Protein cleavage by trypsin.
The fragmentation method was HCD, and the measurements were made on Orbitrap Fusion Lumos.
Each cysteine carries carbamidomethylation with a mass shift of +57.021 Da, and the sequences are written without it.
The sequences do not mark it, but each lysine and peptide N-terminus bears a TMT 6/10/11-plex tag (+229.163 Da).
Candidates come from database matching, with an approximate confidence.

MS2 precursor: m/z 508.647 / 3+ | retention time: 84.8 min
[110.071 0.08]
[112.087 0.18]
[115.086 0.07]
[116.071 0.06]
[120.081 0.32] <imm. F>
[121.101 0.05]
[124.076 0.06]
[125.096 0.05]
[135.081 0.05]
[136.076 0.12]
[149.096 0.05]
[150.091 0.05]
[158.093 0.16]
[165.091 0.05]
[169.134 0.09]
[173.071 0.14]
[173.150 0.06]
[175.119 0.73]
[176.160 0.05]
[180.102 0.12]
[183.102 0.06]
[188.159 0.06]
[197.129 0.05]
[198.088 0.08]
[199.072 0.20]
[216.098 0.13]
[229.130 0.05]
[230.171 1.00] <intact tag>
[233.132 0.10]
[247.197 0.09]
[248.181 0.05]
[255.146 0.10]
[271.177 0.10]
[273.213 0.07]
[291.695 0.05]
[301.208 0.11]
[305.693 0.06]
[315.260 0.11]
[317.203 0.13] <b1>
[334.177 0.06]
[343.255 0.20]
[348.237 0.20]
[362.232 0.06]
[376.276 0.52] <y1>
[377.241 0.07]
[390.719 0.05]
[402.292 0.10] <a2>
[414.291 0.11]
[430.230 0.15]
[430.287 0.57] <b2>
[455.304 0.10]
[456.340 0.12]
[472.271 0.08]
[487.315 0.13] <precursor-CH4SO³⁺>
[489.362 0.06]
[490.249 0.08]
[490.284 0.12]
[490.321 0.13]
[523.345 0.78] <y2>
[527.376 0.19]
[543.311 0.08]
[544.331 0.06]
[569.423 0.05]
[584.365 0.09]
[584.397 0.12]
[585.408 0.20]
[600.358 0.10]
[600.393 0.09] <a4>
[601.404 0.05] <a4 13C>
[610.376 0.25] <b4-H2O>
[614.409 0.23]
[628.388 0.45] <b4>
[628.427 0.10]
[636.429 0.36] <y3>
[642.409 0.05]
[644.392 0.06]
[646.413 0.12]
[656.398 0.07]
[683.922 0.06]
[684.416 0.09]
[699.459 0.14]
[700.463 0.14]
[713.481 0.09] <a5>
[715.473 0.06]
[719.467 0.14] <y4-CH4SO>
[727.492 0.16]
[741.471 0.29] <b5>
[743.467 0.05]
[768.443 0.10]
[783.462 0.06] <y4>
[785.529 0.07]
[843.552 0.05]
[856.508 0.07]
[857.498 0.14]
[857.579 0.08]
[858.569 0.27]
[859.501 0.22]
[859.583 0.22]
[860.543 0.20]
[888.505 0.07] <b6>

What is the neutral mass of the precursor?
Result 1522.919 Da; calc: (m/z − 1.00728) × 3.

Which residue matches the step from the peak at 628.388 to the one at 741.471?
Taking the difference yields 113.083, in agreement with leucine or isoleucine (L/I), residue mass 113.084.

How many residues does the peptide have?
Residues: 9.

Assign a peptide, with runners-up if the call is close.
SIPTLM[Oxidation]IFK
Chance of being right: 99%
Could also be: none in contention